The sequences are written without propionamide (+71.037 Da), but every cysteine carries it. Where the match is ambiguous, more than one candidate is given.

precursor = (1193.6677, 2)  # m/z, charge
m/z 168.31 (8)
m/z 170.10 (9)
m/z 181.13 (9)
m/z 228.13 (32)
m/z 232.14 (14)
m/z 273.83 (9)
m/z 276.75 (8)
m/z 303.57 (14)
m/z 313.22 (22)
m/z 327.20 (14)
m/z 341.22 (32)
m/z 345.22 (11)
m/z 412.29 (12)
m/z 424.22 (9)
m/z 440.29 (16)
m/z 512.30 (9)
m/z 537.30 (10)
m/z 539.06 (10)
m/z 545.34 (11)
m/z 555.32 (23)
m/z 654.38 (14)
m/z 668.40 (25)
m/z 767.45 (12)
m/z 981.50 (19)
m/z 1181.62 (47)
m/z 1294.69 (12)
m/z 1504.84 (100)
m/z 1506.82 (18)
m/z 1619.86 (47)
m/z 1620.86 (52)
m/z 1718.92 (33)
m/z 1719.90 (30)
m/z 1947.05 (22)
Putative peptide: GVAIVDIVDPLISLSGEYSIIGR - 99%
Mods: none | Precursor mass error: +2.2 ppm | Precursor neutral mass: 2385.321 Da | Specificity: one end was not made by the enzyme
Marked peaks: 228.13 is b3, 232.14 is y2, 313.22 is a4, 341.22 is b4, 345.22 is y3, 412.29 is a5, 440.29 is b5, 537.30 is b6-H2O, 545.34 is y5, 555.32 is b6, 668.40 is b7, 981.50 is y9, 1181.62 is y11, 1294.69 is y12, 1504.84 is y14, 1619.86 is y15, 1620.86 is y15 isotope, 1718.92 is y16, 1947.05 is y18

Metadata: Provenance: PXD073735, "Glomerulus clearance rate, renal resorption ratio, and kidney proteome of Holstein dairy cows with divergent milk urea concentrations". The sample comes from Bos taurus. For digestion, trypsin was used. Data were collected on Q Exactive HF.